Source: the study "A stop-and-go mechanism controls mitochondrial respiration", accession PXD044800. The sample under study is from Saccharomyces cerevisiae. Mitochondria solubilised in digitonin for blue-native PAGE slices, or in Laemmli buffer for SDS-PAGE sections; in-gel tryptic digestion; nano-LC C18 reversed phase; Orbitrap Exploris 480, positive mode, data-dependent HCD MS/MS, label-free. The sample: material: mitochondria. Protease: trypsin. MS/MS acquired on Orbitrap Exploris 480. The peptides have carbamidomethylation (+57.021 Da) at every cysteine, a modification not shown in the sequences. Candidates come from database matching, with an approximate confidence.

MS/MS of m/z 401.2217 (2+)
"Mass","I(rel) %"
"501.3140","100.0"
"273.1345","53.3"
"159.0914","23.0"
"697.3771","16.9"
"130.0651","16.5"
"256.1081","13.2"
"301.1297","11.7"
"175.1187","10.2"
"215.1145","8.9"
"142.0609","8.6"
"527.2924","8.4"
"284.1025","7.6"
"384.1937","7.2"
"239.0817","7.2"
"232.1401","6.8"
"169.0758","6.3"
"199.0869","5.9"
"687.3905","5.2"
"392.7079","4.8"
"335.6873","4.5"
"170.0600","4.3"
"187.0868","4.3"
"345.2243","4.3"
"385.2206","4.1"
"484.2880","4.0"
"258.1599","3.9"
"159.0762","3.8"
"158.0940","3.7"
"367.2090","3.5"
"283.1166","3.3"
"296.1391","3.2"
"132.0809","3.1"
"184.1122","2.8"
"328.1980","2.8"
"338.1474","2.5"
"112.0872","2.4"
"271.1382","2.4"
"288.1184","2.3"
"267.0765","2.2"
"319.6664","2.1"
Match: NWVGLGR 99%
Mods: none | Calculated mass: 800.4293 Da | Error: -0.6 ppm | Bonds covered: 5 of 6 | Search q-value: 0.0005 | Source protein: Altered inheritance rate of mitochondria protein 25 (AIM25, P47140) | Position in protein: 249-255 | Neutral mass: 800.429 Da | Order not fixed by the main ion series: V3-G4
Assigned peaks:
mz,ion
175.12,y1
232.14,y2
345.22,y3
501.31,y5
687.39,y6
301.13,b2
158.09,y1-NH3
215.11,y2-NH3
328.20,y3-NH3
385.22,y4-NH3
484.29,y5-NH3
335.69,y6-NH3++
283.12,b2-H2O
284.10,b2-NH3
273.13,a2
392.71,p-NH3++
112.09,R-NH3 immonium
159.09,W immonium